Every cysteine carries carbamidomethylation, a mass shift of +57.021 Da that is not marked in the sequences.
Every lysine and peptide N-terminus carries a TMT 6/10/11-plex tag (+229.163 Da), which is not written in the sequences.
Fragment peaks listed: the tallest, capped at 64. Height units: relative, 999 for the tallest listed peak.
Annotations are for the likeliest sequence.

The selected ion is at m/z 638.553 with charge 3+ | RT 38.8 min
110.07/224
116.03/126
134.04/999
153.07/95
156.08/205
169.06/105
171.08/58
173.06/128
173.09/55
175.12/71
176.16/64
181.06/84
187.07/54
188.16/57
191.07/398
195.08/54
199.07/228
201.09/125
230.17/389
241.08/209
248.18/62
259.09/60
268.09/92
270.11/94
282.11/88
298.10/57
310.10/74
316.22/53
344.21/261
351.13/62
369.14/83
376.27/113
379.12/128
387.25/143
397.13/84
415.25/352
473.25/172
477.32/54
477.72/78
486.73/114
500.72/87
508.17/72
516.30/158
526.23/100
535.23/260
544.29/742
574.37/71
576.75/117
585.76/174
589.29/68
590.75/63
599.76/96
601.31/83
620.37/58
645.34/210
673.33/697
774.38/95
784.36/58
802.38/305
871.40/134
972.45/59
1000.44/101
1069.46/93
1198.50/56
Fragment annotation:
134.04: y1 +D
191.07: y2 +G
344.21: b1 +N
415.25: b2 +A
544.29: b3 +E
673.33: b4 +E
802.38: b5 +E
116.03: y1-18
173.06: y2-18
784.36: b5-18
871.40: b6-98
1000.44: b7-98
316.22: a1
387.25: a2
516.30: a3
645.34: a4
774.38: a5
169.06: EG-18 internal
173.09: AE-28 internal
187.07: EG internal
201.09: AE internal
241.08: EE-18 internal
259.09: EE internal
230.17: cleaved tag
Peptide matches:
1. NAEEES(+79.97)ES(+79.97)EAEEGD (prob. 99%)
Modifications: phosphorylation on S6 and phosphorylation on S8
Elemental formula: C65[13C]4H107N16[15N]O42P2
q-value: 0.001
Protein: eIF5-mimic protein 2 (BZW1, Q7L1Q6)
Protein positions: 406-419
Observed mass: 1912.637 Da

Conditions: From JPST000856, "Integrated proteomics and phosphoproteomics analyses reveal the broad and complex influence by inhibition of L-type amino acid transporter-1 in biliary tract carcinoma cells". The biological source of the sample is Homo sapiens. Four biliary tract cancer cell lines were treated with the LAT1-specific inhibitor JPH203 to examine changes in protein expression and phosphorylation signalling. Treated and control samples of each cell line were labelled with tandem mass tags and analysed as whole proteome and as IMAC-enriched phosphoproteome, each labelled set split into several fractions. Experimental condition: strain: KKU-100; material: biliary tract cancer cells; extract: IMAC phosphopeptide enrichment. Proteins were cut into peptides with trypsin. The experiment used Q Exactive as its mass spectrometer.